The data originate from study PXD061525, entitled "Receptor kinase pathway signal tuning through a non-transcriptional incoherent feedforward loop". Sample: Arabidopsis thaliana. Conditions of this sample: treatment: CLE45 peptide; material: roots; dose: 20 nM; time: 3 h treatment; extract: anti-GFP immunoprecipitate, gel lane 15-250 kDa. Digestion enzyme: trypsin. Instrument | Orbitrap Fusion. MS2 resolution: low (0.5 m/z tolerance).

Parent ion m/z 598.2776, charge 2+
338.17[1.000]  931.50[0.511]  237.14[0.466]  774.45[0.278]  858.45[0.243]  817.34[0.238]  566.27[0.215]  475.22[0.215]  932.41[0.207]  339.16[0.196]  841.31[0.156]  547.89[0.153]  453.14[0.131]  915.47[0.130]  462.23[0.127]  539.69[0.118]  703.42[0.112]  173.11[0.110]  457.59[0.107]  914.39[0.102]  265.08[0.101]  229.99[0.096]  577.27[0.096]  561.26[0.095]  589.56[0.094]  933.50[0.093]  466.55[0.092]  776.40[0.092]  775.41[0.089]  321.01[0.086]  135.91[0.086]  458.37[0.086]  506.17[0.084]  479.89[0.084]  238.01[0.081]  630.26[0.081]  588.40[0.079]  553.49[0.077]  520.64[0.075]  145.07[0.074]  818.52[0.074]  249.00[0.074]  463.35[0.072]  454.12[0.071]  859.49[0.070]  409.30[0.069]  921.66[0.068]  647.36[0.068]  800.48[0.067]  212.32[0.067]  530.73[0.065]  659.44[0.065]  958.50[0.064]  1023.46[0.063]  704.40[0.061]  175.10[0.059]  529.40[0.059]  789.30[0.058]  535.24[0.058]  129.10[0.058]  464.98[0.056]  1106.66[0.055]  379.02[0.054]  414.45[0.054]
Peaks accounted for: 175.10 [y1]; 338.17 [y2]; 453.14 [y3]; 566.27 [y4]; 703.42 [y5]; 817.34 [y6]; 409.30 [y6^2]; 931.50 [y7]; 547.89 [y8^2]; 265.08 [b2]; 379.02 [b3]; 630.26 [b5]; 858.45 [b7]; 914.39 [y7-NH3]; 475.22 [b4-H2O]; 841.31 [b7-NH3]; 237.14 [a2]; 589.56 [parent-H2O^2]; 704.40 [y5 isotope]; 818.52 [y6 isotope]; 859.49 [b7 isotope]; 932.41 [y7 isotope]
Top hit: TYNNHLDYR
Certainty: firm, 99%
Monoisotopic mass: 1194.5418 Da; Precursor error: -1.0 ppm; Explained intensity: 55%; Measured neutral mass: 1194.541 Da; Order not fixed by the main ion series: none